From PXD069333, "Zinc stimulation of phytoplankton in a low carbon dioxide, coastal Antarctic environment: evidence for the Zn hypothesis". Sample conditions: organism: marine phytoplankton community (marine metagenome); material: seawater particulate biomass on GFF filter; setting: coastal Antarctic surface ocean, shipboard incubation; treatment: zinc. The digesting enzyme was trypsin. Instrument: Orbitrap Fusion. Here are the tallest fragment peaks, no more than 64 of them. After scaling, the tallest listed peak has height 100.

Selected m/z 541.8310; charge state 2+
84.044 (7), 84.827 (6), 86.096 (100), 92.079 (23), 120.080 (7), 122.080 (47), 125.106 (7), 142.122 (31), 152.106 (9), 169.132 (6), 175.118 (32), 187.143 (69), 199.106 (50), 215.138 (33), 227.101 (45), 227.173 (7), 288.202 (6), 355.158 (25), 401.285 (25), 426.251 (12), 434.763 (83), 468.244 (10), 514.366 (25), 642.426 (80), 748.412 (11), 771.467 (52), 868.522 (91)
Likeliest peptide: LTPEQILLR
Confidence: 0.99
Precursor mass error: -1.9 ppm; Matched intensity: 84%; Bonds covered: 7 of 8; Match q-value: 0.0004; Neutral mass: 1081.647 Da; Residues the ladder does not order: L1-T2
Annotation:
84.044 7 immonium E-H2O
84.827 6 ?
86.096 100 immonium L/I
92.079 23 ?
120.080 7 ?
122.080 47 ?
125.106 7 ?
142.122 31 ?
152.106 9 ?
169.132 6 ?
175.118 32 y1
187.143 69 a2
199.106 50 internal TP
215.138 33 b2
227.101 45 internal PE
227.173 7 internal IL
288.202 6 y2
355.158 25 internal PEQ
401.285 25 y3
426.251 12 y7-NH3++
434.763 83 y7++
468.244 10 internal PEQI
514.366 25 y4
642.426 80 y5
748.412 11 ?
771.467 52 y6
868.522 91 y7